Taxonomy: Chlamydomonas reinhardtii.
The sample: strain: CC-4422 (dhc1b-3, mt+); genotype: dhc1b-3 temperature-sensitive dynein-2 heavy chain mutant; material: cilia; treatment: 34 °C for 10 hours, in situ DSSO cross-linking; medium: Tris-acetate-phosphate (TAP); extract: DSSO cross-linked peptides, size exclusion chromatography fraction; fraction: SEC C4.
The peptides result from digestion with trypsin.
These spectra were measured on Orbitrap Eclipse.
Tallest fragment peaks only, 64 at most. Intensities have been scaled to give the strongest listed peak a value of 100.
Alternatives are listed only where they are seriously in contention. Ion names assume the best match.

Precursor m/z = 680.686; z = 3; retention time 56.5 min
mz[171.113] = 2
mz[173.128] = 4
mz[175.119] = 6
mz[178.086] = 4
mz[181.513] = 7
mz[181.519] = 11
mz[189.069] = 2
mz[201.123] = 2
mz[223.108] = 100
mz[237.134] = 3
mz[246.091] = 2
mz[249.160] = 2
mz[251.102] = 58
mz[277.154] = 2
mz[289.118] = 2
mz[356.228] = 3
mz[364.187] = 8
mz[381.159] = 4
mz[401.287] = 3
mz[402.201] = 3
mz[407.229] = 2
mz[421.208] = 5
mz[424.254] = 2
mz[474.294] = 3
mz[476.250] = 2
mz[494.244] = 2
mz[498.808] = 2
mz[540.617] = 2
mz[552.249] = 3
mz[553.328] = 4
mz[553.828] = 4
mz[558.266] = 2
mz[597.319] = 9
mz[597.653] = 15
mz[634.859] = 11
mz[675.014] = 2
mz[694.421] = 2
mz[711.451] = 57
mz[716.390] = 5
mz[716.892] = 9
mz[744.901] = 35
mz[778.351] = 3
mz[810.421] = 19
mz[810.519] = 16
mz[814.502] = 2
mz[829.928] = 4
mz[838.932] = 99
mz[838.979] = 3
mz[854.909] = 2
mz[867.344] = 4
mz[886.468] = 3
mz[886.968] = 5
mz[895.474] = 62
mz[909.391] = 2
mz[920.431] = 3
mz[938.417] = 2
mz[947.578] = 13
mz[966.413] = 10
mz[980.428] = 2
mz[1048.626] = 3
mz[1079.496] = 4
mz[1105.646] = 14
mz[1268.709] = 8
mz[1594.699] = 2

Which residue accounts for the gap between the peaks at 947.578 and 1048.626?
The match is threonine (T): gap 101.048, residue mass 101.048.

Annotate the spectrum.
175.119 y1, 401.287 y3, 711.451 y6, 356.228 y6²⁺, 810.519 y7, 947.578 y8, 474.294 y8²⁺, 1048.626 y9, 1105.646 y10, 553.328 y10²⁺, 1268.709 y11, 634.859 y11²⁺, 716.390 y12²⁺, 744.901 y13²⁺, 810.421 y14²⁺, 838.932 y15²⁺, 895.474 y16²⁺, 597.319 y16³⁺, 251.102 b2, 364.187 b3, 421.208 b4, 552.249 b5, 694.421 y6-NH3, 829.928 y15-H2O²⁺, 886.468 y16-H2O²⁺, 886.968 y16-NH3²⁺, 223.108 a2, 675.014 precursor-NH3³⁺, 171.113 internal IG, 189.069 internal GM, 237.134 internal HV, 246.091 internal GMG, 249.160 internal YI-CO, 277.154 internal YI, 424.254 internal PNVI, 553.828 y10²⁺ iso1, 597.653 y16³⁺ iso1

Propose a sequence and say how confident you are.
SYIGMGYYGTHVPNVILR
Conf.: high
Alternatives: none found